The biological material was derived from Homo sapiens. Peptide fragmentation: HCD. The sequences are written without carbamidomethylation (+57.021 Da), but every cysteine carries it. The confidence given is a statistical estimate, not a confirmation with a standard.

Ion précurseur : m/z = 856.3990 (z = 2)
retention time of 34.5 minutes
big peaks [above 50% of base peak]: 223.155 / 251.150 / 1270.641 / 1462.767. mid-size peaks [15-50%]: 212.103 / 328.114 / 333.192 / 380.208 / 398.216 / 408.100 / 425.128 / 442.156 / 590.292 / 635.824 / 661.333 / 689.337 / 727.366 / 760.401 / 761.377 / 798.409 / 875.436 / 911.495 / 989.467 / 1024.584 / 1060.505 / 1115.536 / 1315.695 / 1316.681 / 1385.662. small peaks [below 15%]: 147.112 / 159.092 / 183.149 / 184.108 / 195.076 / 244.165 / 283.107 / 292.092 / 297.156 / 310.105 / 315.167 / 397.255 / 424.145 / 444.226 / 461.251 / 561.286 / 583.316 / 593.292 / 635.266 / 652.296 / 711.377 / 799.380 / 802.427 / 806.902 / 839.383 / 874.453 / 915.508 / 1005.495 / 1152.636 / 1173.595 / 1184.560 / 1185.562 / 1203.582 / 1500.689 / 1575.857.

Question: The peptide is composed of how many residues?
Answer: The peptide has 15 residues.

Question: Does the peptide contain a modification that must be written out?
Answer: None to report.

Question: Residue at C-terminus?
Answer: Lysine (K).

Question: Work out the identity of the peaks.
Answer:
147.11,y1
159.09,immonium W
184.11,a2
195.08,b2-NH3
212.10,b2
310.11,b3-NH3
328.11,internal-PDD
333.19,y2
424.15,b4-H2O
425.13,b4-NH3
442.16,b4
444.23,y3-NH3
461.25,y3
590.29,y4
635.27,b6-NH3
635.82,y11++
652.30,b6
661.33,y5
760.40,y6
799.38,y14++
875.44,y7
989.47,y8
1060.51,y9
1173.60,y10
1270.64,y11
1385.66,y12
1500.69,y13

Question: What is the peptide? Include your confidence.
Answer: NPDDPLANDVAEQWK
Reliability: 99%
Looks chimeric with: HIFYQLLSGAGEHLK [z=2] - b2 251.15, y3 397.26, b3 398.22, y5 583.32, b5 689.34, y7 711.38, y8 798.41, b6 802.43, y9 911.50, b7 915.51, y10 1024.58, y11 1152.64, y12 1315.70, y13 1462.77, y14 1575.86